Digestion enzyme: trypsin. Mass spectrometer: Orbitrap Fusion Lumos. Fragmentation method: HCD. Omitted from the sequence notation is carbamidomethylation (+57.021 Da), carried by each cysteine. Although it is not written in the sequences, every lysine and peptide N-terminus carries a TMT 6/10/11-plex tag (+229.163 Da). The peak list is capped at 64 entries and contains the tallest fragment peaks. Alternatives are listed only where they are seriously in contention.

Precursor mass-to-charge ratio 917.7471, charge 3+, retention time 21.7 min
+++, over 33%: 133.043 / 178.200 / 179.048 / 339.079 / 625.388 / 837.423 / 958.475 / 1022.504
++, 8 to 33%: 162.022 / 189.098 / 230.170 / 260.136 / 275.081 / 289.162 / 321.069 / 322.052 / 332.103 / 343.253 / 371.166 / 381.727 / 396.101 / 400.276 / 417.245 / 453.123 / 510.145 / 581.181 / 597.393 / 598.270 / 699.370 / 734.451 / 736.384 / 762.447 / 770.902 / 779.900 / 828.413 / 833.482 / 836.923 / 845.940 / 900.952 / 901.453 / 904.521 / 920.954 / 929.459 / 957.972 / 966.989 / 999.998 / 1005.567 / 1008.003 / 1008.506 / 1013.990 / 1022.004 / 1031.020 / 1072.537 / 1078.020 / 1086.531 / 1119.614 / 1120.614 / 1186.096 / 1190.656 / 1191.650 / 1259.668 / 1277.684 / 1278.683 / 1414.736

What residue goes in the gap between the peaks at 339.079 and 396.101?
It works out to 57.022, which fits glycine (G) (residue mass 57.021).

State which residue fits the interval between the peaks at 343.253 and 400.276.
The spacing of 57.023 matches glycine (G), whose residue mass is 57.021.

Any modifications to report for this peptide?
Nope.

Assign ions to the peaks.
immonium C(cam) 133.043; y1 179.048; tag ion 230.170; internal GGC 275.081; y2-H2O 321.069; internal GGGC 332.103; y2 339.079; b1 343.253; internal QGGQ 371.166; b5 2+ 381.727; y3 396.101; b2 400.276; b6 2+ 417.245; y4 453.123; y5 510.145; y6 581.181; a4 597.393; b4 625.388; a5 734.451; b13 2+ 736.384; b5 762.447; b14-H2O 2+ 770.902; b14 2+ 779.900; b15-NH3 2+ 828.413; b6 833.482; b15 2+ 836.923; b16 2+ 900.952; b16 2+ isotope 901.453; b7 904.521; b17-NH3 2+ 920.954; b17 2+ 929.459; b18 2+ 957.972; b18 2+ isotope 958.475; b8 1005.567; b19 2+ 1022.004; b9 1119.614; b9 isotope 1120.614; b10 1190.656; b10 isotope 1191.650; b11-H2O 1259.668; b11 1277.684; b11 isotope 1278.683; b12 1414.736

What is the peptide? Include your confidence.
  IGPQHAATNASHGSNQGGQQAGGGCC (0.99)